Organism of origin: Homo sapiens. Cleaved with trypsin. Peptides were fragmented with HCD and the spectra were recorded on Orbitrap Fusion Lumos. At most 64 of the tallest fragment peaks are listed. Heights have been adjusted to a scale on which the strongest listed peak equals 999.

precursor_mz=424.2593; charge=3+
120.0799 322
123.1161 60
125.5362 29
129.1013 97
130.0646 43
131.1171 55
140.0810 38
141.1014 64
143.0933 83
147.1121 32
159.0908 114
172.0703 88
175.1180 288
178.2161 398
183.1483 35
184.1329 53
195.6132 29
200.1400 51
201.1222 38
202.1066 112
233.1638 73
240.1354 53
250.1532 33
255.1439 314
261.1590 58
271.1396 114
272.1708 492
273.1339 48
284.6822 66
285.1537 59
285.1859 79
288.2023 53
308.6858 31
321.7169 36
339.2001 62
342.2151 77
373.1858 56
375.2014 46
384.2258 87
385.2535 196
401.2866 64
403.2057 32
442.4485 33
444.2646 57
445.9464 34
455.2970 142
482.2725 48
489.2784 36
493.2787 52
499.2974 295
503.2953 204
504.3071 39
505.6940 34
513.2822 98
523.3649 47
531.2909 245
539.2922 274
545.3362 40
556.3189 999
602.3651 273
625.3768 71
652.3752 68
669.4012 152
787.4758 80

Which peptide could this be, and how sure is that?
VK(gg)LFIGNLPR
Confidence in the match: very high, 99%

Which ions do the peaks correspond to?
* 175.1180 = y1
* 272.1708 = y2
* 385.2535 = y3
* 499.2974 = y4
* 250.1532 = y4++
* 556.3189 = y5
* 669.4012 = y6
* 342.2151 = b2
* 455.2970 = b3
* 602.3651 = b4
* 255.1439 = y2-NH3
* 482.2725 = y4-NH3
* 539.2922 = y5-NH3
* 652.3752 = y6-NH3
* 172.0703 = int(GN)
* 233.1638 = int(LF-CO)
* 261.1590 = int(LF)
* 285.1537 = int(IGN)
* 503.2953 = int(K(gg)LF)
* 120.0799 = immonium F

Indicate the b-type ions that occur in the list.
b2, b3 and b4.

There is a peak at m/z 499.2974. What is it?
The peak at m/z 499.2974 is assigned to y4, which represents the last 4 residues (NLPR), charge 1+.

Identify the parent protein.
RNA-binding protein 4B (RBM4B, Q9BQ04), residues 2 to 11 (other genes whose proteins hold it: 1).

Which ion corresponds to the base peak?
m/z 556.3189 is labelled y5, which refers to the last 5 residues (GNLPR), charge 1+.